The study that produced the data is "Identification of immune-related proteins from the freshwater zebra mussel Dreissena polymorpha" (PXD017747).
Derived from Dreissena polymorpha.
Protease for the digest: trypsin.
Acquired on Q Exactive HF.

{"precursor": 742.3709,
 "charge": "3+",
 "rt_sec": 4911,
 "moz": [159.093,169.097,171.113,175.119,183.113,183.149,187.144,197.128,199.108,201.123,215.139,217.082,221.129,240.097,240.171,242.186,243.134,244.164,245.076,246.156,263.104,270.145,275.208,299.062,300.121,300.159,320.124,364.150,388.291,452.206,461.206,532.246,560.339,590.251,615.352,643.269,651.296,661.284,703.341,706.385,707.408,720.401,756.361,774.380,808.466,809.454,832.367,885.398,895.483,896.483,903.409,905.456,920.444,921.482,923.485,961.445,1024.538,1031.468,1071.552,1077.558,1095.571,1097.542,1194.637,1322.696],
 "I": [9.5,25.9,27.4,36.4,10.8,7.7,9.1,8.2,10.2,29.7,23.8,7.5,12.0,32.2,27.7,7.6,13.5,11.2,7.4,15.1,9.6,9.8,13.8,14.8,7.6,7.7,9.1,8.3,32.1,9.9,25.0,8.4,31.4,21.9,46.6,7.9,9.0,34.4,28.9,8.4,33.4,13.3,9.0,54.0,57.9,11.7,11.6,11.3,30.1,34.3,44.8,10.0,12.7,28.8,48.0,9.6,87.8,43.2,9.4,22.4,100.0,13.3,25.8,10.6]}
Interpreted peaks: 169.097 b2, 171.113 int VA, 199.108 int PT, 215.139 int EL-CO, 217.082 int TD, 242.186 int LK, 243.134 int EL, 245.076 int DE, 263.104 int FD, 270.145 b3, 275.208 y2, 320.124 int FGD, 364.150 int TFD, 388.291 y3, 461.206 int PTFD, 532.246 b5, 560.339 y5, 643.269 b6-H2O, 661.284 b6, 707.408 y6, 756.361 b7-H2O, 885.398 b8-H2O, 903.409 b8, 923.485 y8, 1024.538 y9, 1031.468 b9, 1077.558 y10-H2O, 1095.571 y10, 1194.637 y11, 1322.696 y12
Sequence: APTFDELEQVATDTFGDLKK - 98%
Modified residues: none; Calculated mass: 2224.0899 Da; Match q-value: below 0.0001; Protein match: Uncharacterized protein (DPMN_029932, A0A9D4LZK1); Location: 63-82; Species: Dreissena polymorpha; Stretches of unproven order: A1-P2, F4-D5, L7-E8, D13-T14, G16-D17